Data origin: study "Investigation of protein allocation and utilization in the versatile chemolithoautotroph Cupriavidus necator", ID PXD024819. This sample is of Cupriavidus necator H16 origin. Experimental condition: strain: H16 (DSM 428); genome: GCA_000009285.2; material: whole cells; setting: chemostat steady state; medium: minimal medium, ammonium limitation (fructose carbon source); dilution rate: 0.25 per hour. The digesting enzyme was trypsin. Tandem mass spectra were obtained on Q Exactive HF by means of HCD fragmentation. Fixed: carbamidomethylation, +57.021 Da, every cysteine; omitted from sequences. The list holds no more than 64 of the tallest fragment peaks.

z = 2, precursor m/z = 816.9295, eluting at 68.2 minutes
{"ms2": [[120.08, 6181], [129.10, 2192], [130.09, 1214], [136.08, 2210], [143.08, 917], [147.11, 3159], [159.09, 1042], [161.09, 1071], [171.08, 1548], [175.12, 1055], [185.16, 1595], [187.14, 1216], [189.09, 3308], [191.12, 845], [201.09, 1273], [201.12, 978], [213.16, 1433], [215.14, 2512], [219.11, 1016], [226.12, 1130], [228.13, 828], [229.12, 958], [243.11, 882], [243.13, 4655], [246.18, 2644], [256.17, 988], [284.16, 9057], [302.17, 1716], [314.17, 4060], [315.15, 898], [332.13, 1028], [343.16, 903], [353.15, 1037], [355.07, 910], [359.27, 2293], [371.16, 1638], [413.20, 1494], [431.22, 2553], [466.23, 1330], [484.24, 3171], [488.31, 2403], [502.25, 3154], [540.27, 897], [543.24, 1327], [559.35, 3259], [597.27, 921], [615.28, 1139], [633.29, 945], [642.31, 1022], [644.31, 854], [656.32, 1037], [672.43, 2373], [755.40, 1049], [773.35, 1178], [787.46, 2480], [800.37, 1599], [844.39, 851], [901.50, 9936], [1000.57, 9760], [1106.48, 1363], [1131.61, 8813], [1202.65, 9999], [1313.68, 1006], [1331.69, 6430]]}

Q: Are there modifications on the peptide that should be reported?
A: None to report.

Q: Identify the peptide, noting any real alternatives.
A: STIEAMVNDIAEIVK (very high)

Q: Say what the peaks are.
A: y1 = 147.11, y2 = 246.18, y3 = 359.27, y4 = 488.31, y5 = 559.35, y6 = 672.43, y7 = 787.46, y8 = 901.50, y9 = 1000.57, y10 = 1131.61, y11 = 1202.65, y12 = 1331.69, b2 = 189.09, b3 = 302.17, b4 = 431.22, b5 = 502.25, b6 = 633.29, y1-18 = 129.10, y1-17 = 130.09, y12-18 = 1313.68, b2-18 = 171.08, b3-18 = 284.16, b4-18 = 413.20, b5-18 = 484.24, b6-18 = 615.28, a2 = 161.09, IV-28 internal = 185.16, TI-28 internal = 187.14, EA internal = 201.09, DI-28 internal = 201.12, IV internal = 213.16, TI internal = 215.14, DI internal = 229.12, IE internal = 243.13, IEA internal = 314.17, EAM internal = 332.13, NDI internal = 343.16

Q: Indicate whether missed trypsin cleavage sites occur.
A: No site was missed.